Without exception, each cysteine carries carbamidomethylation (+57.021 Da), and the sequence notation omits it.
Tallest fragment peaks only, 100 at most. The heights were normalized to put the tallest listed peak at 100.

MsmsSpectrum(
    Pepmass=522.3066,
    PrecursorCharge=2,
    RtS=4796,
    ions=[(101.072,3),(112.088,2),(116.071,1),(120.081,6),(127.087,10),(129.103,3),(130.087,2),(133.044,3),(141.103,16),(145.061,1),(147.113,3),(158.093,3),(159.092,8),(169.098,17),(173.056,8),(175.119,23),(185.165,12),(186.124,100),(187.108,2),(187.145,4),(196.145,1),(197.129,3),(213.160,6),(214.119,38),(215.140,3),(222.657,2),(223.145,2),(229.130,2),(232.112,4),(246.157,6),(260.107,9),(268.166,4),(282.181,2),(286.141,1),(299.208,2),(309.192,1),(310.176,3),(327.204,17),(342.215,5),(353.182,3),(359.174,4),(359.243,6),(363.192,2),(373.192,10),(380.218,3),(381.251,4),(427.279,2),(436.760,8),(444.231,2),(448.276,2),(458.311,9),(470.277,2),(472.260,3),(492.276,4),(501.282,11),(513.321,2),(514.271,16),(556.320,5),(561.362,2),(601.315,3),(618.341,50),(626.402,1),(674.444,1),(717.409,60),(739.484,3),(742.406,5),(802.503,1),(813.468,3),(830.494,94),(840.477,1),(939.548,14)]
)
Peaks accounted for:
112.088	immonium R-NH3
133.044	immonium C(cam)
158.093	y1-NH3
175.119	y1
185.165	internal VL-CO
186.124	a2
213.160	internal VL
214.119	b2
229.130	y2-NH3
232.112	internal VC-CO
246.157	y2
260.107	internal VC
299.208	a3
309.192	b3-H2O
310.176	b3-NH3
327.204	b3
342.215	y3-NH3
359.174	internal VCV
359.243	y3
373.192	internal LVC
444.231	internal CVLA
458.311	y4
472.260	internal VLVC
601.315	y5-NH3
618.341	y5
717.409	y6
813.468	y7-NH3
830.494	y7
Proposed peptides:
1) NVLVCVLAR	almost certain
PTMs: only the fixed ones
Chemical formula: C45H82N14O12S
Monoisotopic mass: 1042.5957 Da
Matched intensity: 71%
Bond coverage: 7 of 8
Observed mass: 1042.599 Da
Specificity: one end was not made by the enzyme
Residues the ladder does not order: N1-V2

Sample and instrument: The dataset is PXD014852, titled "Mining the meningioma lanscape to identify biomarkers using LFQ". The sample was taken from Homo sapiens. The sample was digested using trypsin. Note that the data were acquired on Q Exactive with HCD fragmentation.